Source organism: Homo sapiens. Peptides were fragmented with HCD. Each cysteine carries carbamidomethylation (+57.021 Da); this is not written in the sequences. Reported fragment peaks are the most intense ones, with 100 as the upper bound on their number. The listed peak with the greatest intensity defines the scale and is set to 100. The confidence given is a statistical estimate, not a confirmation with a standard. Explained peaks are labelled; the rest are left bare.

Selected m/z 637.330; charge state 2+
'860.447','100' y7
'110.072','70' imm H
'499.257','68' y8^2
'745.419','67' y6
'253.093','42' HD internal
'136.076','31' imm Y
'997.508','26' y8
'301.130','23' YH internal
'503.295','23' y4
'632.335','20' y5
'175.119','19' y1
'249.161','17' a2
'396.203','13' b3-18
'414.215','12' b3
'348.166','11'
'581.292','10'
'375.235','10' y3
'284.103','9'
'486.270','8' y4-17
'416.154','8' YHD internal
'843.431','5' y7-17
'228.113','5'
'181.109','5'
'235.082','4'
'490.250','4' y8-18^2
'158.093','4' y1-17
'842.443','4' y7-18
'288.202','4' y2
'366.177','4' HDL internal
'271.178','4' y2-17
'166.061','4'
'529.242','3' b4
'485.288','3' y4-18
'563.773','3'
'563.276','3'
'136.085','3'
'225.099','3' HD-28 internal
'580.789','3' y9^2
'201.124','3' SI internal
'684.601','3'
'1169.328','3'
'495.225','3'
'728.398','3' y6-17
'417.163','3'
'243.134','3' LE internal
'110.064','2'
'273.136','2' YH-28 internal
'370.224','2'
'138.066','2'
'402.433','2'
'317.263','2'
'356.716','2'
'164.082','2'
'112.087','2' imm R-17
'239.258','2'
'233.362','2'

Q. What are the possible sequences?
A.
1) IYHDLEQSIR (0.99)

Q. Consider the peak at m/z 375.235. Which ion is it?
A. Peak at m/z 375.235, assigned y3: the last 3 residues (SIR), charge 1+.

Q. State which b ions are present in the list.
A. b3 and b4.

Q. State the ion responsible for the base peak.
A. That peak, m/z 860.447, is y7: the last 7 residues (DLEQSIR), charge 1+.

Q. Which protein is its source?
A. Protein kinase C and casein kinase substrate in neurons protein 2 (PACSIN2, Q9UNF0), residues 266 to 275.